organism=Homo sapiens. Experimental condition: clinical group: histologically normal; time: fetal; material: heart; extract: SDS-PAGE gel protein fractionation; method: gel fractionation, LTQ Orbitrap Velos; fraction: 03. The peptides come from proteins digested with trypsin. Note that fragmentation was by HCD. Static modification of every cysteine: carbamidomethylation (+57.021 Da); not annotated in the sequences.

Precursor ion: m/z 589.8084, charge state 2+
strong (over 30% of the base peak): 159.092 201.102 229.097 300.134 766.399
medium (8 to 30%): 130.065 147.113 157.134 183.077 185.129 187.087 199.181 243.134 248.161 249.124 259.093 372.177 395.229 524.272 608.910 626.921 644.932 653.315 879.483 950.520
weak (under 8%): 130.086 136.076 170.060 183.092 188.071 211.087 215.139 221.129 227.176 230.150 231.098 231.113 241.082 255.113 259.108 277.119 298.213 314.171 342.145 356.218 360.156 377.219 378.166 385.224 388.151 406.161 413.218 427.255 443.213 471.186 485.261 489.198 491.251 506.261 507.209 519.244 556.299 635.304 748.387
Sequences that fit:
  (+42.01)-WAIIEEFTK	very high
Formula: C57H83N11O16 | Mass error: +0.3 ppm | Order taken from the database: none
Assignments: 229.097 [b1], 201.102 [a1], 300.134 [b2], 159.092 [imm(W)], 766.399 [y6], 248.161 [y2], 243.134 [int(IE)], 157.134 [int(AI-CO)], 653.315 [y5], 395.229 [y3], 372.177 [int(IEE)], 524.272 [y4], 147.113 [y1], 259.093 [int(EE)], 185.129 [int(AI)], 950.520 [y8], 199.181 [int(II-CO)], 879.483 [y7], 249.124 [int(FT)], 635.304 [y5-H2O], 506.261 [y4-H2O], 230.150 [y2-H2O], 406.161 [int(EEF)], 215.139 [int(IE-CO)], 298.213 [int(AII)], 130.086 [y1-NH3], 227.176 [int(II)], 221.129 [int(FT-CO)], 427.255 [int(AIIE)], 356.218 [int(IIE)], 360.156 [int(EFT-H2O)], 485.261 [int(IIEE)], 277.119 [int(EF)], 388.151 [int(EEF-H2O)], 413.218 [b3], 231.098 [int(EE-CO)], 377.219 [y3-H2O], 748.387 [y6-H2O], 519.244 [int(IEEF)], 378.166 [int(EFT)], 241.082 [int(EE-H2O)], 507.209 [int(EEFT)], 231.113 [int(FT-H2O)], 385.224 [a3], 259.108 [int(EF-H2O)]